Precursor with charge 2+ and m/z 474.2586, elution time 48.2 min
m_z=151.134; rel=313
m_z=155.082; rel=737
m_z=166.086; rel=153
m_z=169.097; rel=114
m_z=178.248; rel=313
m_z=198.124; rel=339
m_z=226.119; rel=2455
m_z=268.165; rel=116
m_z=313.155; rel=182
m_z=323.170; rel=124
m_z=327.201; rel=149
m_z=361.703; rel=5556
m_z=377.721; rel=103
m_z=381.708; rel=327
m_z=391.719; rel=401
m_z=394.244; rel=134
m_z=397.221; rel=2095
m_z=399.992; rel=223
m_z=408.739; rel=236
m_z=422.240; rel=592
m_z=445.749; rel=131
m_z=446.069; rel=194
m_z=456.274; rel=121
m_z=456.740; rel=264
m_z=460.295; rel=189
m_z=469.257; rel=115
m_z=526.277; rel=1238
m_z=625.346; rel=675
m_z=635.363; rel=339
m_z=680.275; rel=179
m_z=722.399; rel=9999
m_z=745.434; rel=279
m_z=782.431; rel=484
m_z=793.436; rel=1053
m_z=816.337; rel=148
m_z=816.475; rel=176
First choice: GPAPVGRFF - 99%
PTMs: none | Elemental formula: C46H66N12O10 | Precursor error: +0.2 ppm | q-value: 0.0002 | Species: Homo sapiens | Order taken from the database: none
Fragment annotation: 155.082 b2+, 166.086 y1+, 169.097 internal-PA, 198.124 a3+, 226.119 b3+, 268.165 internal-APV, 313.155 y2+, 323.170 b4+, 361.703 y6++, 391.719 b8++, 394.244 a5+, 397.221 y7++, 422.240 b5+, 445.749 y8++, 469.257 y3+, 526.277 y4+, 625.346 y5+, 635.363 b7+, 722.399 y6+, 782.431 b8+, 793.436 y7+

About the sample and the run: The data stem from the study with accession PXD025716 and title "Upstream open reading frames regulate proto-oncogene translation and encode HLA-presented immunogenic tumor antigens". Sampled organism(s): Homo sapiens. Sample details: material: CD34-enriched hematopoietic progenitor cells from mobilized blood; clinical group: benign (no hematological malignancy); extract: HLA class I peptides (W6/32 immunoaffinity); method: nano-LC-MS/MS, Orbitrap Fusion Lumos, CID, positive. Digestion protocol: none (no protease). Peptides were fragmented with CID.